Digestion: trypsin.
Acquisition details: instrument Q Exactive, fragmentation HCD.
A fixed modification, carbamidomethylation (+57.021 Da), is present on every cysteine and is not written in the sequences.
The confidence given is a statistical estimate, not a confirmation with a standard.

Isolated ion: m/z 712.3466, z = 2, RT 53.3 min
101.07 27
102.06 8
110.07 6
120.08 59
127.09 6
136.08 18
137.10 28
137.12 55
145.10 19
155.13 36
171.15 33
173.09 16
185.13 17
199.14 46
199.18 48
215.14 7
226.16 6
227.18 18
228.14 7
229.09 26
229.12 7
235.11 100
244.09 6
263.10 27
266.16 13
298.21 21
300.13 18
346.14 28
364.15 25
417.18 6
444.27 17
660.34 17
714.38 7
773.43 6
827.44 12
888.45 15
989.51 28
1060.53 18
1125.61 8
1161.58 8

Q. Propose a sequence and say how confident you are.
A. DFTATDLSEFAAK[Label:13C(6)15N(2)]
Match probability: 99%
Other candidates: -

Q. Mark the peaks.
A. a2 235.11, imm(F) 120.08, y1-H2O 137.12, y1 155.13, b3-H2O 346.14, y9 989.51, b2 263.10, b3 364.15, internal-TA-CO 145.10, y10 1060.53, y6 660.34, y4 444.27, internal-TA 173.09, y8 888.45, imm(E) 102.06, y11 1161.58, internal-DL 229.12, b4-H2O 417.18, y2 226.16, y7 773.43

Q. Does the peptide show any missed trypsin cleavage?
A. None were missed.

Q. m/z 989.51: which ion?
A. The peak at m/z 989.51 is y9: the last 9 residues (TDLSEFAAK), charge 1+.

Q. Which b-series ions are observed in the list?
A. b2 and b3.